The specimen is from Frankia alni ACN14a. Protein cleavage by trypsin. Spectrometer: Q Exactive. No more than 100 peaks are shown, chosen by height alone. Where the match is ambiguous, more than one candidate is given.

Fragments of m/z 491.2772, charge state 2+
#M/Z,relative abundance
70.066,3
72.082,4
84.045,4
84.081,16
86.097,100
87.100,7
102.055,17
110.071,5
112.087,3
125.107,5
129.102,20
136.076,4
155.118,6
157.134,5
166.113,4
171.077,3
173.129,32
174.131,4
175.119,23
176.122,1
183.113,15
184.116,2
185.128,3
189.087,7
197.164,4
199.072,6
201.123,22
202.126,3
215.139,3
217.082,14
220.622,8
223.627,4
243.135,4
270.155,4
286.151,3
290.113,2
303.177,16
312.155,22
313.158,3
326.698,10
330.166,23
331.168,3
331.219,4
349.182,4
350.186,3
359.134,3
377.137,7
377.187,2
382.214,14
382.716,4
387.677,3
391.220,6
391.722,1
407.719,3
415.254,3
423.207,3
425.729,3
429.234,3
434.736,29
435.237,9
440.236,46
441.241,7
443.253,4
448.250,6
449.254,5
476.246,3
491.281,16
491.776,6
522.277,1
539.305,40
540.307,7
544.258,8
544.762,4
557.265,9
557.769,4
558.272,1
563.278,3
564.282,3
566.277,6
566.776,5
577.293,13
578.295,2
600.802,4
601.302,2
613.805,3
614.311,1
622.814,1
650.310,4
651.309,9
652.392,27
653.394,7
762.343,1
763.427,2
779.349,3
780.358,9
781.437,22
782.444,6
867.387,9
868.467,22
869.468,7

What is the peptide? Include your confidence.
LSELVHQR, 99%

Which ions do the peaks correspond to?
immonium V = 72.082, immonium E-H2O = 84.045, immonium L/I = 86.097, immonium L/I M+1 = 87.100, immonium E = 102.055, immonium H = 110.071, immonium R-NH3 = 112.087, a2 = 173.129, a2 M+1 = 174.131, y1 = 175.119, y1 M+1 = 176.122, b2-H2O = 183.113, b2-H2O M+1 = 184.116, SE-CO internal = 189.087, SE-H2O internal = 199.072, b2 = 201.123, b2 M+1 = 202.126, EL-CO internal = 215.139, SE internal = 217.082, EL internal = 243.135, y4++ = 270.155, y2-NH3 = 286.151, y2 = 303.177, b3-H2O = 312.155, b3-H2O M+1 = 313.158, y5++ = 326.698, b3 = 330.166, b3 M+1 = 331.168, y6-H2O++ = 382.214, y6-H2O++ M+1 = 382.716, y6++ = 391.220, y6++ M+1 = 391.722, a4 = 415.254, y3-NH3 = 423.207, y7-H2O++ = 425.729, SELV internal = 429.234, y7++ = 434.736, y7++ M+1 = 435.237, y3 = 440.236, y3 M+1 = 441.241, b4 = 443.253, precursor++ = 491.281, y4-NH3 = 522.277, y4 = 539.305, y4 M+1 = 540.307, y5 = 652.392, y5 M+1 = 653.394, y6-H2O = 763.427, y6 = 781.437, y6 M+1 = 782.444, y7 = 868.467, y7 M+1 = 869.468

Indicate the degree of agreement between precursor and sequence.
Calc. m/z 491.2774, error -0.5 ppm.